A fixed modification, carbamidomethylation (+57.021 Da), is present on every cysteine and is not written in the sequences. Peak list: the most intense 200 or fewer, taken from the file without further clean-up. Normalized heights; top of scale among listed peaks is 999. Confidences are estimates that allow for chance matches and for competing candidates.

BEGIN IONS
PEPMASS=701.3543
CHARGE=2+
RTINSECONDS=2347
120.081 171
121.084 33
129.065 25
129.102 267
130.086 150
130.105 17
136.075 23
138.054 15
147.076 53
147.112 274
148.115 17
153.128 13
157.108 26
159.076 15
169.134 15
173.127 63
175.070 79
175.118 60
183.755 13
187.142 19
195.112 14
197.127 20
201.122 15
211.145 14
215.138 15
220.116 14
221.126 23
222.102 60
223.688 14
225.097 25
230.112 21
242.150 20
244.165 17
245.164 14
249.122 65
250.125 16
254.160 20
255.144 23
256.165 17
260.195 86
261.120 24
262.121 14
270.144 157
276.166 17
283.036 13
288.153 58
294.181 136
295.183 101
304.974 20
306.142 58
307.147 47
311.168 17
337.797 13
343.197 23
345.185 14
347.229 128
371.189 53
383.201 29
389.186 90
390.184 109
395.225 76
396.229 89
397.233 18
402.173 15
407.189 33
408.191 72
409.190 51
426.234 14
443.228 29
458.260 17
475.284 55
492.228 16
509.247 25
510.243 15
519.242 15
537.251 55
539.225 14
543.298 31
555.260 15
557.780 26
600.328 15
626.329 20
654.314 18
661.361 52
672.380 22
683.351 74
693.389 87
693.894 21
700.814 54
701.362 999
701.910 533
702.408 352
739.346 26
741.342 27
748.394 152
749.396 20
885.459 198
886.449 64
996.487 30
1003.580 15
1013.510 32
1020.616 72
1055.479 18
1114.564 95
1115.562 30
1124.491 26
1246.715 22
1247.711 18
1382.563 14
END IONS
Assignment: SSLTQHSWQSLK
Confidence: very strong
Modified residues: none | Theoretical neutral mass: 1400.7048 Da | Explained intensity: 35% | Bonds covered: 10 of 11 | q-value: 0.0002 | Species: Mus musculus | Observed mass: 1400.694 Da
Fragment assignments:
- y(1)-H2O, 129.102
- y(1)-NH3, 130.086
- y(1)-H2O M+1, 130.105
- a(2), 147.076
- y(1), 147.112
- y(1) M+1, 148.115
- int. SL-CO, 173.127
- b(2), 175.070
- int. LT-CO, 187.142
- int. LT-H2O, 197.127
- int. SL, 201.122
- int. LT, 215.138
- int. HS, 225.097
- int. TQ, 230.112
- y(2), 260.195
- b(3)-H2O, 270.144
- b(3), 288.153
- int. LTQ, 343.197
- y(3), 347.229
- b(4)-H2O, 371.189
- int. SWQ, 402.173
- y(7)^2+, 443.228
- y(4)-NH3, 458.260
- y(4), 475.284
- b(9)-H2O^2+, 519.242
- y(9)^2+, 557.780
- b(6), 654.314
- y(5), 661.361
- b(7), 741.342
- y(6), 748.394
- y(6) M+1, 749.396
- y(7), 885.459
- y(8)-NH3, 996.487
- y(8), 1013.510
- b(9), 1055.479
- y(9), 1114.564
- y(9) M+1, 1115.562
- b(10)-H2O, 1124.491

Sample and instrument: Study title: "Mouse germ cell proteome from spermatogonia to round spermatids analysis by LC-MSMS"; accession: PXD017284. Taxon: Mus musculus. The sample: material: male germ cells; fraction: fraction 4. The digestion used trypsin. Instrument: Q Exactive HF (fragmentation by HCD).